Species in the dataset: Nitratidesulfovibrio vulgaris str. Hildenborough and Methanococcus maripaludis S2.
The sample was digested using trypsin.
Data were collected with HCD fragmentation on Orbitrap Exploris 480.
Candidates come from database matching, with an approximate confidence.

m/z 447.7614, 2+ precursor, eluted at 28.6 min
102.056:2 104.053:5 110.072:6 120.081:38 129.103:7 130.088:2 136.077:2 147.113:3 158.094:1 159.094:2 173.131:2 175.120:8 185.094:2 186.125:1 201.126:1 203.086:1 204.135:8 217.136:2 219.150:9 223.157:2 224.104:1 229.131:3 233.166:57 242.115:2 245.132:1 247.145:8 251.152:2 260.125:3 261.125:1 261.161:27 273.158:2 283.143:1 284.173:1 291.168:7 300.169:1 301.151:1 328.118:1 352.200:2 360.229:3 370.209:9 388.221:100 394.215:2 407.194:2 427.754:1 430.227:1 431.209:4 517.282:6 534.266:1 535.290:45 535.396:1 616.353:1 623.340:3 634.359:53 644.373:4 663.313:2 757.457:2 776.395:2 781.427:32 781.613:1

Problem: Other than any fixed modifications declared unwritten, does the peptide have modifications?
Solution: No, none to report.

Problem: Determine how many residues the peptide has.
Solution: Residue count: 8.

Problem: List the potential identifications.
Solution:
* IFVFPSGK (confidence 99%)

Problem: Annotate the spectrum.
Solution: 120.081 imm F, 129.103 y_1-H2O, 130.088 y_1-NH3, 147.113 y_1, 185.094 internal PS, 186.125 y_2-H2O, 204.135 y_2, 217.136 internal FP-CO, 219.150 internal FV-CO, 224.104 internal PSG-H2O, 233.166 a_2, 242.115 internal PSG, 245.132 internal FP, 247.145 internal FV, 261.161 b_2, 273.158 y_3-H2O, 291.168 y_3, 360.229 b_3, 370.209 y_4-H2O, 388.221 y_4, 394.215 internal FVF, 517.282 y_5-H2O, 535.290 y_5, 616.353 y_6-H2O, 634.359 y_6, 781.427 y_7

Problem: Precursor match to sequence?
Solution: Computed m/z 447.7578, giving +8.0 ppm error.

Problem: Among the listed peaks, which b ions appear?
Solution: b2 and b3.

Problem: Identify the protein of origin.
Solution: Phosphomevalonate dehydratase small subunit (MMP0902, Q6LYT5, Methanococcus maripaludis), residues 53 to 60.